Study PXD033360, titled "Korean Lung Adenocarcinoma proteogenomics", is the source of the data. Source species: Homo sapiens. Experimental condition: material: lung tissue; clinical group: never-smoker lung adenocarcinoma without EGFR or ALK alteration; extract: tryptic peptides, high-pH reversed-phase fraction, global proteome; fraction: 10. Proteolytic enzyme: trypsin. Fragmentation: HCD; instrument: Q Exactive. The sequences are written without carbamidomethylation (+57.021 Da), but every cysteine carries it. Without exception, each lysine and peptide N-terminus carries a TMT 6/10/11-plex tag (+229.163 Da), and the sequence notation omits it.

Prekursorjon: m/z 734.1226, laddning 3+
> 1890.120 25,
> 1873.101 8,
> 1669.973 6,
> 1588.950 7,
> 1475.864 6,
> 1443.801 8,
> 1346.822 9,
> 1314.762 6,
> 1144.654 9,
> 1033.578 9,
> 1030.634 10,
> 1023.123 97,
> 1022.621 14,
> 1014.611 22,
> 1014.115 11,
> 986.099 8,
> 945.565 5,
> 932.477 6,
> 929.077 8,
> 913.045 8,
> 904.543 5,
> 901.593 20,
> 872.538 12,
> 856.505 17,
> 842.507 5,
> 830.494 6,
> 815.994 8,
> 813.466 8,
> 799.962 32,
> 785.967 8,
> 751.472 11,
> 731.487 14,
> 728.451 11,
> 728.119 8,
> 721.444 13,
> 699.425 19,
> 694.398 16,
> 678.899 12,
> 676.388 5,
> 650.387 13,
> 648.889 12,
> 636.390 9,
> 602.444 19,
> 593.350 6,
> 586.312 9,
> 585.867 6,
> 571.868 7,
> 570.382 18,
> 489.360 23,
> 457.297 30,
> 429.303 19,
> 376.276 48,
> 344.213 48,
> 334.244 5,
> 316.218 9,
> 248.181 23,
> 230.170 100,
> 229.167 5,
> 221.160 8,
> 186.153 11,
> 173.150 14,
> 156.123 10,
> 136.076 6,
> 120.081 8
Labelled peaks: y1+ = 376.276; y2+ = 489.360; y3+ = 602.444; y4+ = 731.487; y6+ = 901.593; y7+ = 1030.634; y9++ = 751.472; y10++ = 815.994; y11++ = 872.538; y12++ = 929.077; b1+ = 344.213; b2+ = 457.297; b3+ = 570.382; b4+ = 699.425; b5+ = 813.466; b6++ = 585.867; b7++ = 650.387; b8++ = 678.899; b10++ = 799.962; b11++ = 856.505; b12++ = 913.045; a1+ = 316.218; a2+ = 429.303; p-H2O+++ = 728.119; p-NH3+++ = 728.451; whole tag = 230.170
Call: NILENKEGLELLK, secure
Molecular formula: C91[13C]12H177N20[15N]3O28 | Intensity explained: 54% | Cleavages seen: 12 of 12 | Protein's organism: Homo sapiens | Order not fixed by the main ion series: none